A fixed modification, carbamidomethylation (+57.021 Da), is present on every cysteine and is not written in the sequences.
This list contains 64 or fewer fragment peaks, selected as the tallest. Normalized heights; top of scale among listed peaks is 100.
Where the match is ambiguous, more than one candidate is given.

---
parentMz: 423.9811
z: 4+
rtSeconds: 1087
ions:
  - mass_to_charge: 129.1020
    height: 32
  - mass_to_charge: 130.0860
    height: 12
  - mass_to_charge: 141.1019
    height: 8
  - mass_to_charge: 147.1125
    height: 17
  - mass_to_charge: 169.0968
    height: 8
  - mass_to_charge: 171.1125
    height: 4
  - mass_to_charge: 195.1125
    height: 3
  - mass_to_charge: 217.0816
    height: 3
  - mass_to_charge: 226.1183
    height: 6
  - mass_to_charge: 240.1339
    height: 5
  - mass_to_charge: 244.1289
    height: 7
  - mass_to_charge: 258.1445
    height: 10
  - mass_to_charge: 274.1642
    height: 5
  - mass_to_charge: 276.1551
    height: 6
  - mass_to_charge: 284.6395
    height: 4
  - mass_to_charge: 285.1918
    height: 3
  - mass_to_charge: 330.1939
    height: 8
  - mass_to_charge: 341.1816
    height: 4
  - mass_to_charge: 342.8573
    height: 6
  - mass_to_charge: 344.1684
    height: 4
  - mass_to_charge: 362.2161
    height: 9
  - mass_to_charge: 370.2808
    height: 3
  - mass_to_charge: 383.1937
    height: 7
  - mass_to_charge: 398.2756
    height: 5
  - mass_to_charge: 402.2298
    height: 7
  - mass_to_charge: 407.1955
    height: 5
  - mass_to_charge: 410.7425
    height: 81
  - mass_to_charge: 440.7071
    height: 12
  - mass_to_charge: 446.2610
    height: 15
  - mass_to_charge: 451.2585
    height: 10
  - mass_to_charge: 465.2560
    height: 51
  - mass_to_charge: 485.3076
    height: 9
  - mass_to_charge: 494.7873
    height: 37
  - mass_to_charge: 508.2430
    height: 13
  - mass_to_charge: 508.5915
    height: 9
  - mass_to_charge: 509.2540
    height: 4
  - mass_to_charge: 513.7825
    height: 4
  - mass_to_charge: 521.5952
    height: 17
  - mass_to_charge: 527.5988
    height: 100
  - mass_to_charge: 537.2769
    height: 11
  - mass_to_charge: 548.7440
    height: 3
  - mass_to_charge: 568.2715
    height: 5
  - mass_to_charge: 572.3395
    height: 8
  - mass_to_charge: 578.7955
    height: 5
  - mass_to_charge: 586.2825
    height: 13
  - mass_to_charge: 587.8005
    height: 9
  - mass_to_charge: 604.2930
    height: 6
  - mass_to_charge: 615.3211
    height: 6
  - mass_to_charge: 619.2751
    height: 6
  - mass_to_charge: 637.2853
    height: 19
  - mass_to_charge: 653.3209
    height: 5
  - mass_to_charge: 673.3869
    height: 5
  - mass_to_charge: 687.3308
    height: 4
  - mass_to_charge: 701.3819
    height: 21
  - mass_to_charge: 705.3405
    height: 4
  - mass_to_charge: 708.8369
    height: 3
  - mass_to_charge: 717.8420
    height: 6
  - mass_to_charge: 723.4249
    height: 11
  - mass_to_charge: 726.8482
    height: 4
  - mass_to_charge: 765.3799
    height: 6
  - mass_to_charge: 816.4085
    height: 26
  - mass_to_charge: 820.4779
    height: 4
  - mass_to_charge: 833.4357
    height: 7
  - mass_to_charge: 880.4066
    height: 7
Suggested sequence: KASESTTPAPPTPRPR, probability 90%
Mods: none | Monoisotopic mass: 1691.8955 Da | Intensity explained: 27% | Cleavages seen: 5 of 15 | Protein match: MICAL-like protein 1 (MICALL1, Q8N3F8) | Position in protein: 307-322 | Taxon: Homo sapiens
Fragment annotation: 274.1642 (y7³⁺), 330.1939 (y9³⁺), 344.1684 (b7-H2O²⁺), 362.2161 (y6²⁺), 402.2298 (y7-NH3²⁺), 410.7425 (y7²⁺), 446.2610 (y8²⁺), 494.7873 (y9²⁺), 586.2825 (b6-H2O), 604.2930 (b6), 687.3308 (b7-H2O), 705.3405 (b7), 723.4249 (y6), 820.4779 (y7)

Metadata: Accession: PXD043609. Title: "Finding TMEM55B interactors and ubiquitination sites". Taxon: Homo sapiens. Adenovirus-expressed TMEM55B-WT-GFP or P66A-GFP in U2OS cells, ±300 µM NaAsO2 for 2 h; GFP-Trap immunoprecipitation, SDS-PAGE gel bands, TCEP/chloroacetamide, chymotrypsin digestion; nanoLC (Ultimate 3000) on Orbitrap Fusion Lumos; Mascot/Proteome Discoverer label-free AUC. Recorded for this sample: strain: U2OS; material: cells; genotype: overexpression of TMEM55B-GFP; extract: GFP immunoprecipitation, gel bands. Note that the data were acquired on Orbitrap Fusion Lumos with HCD fragmentation.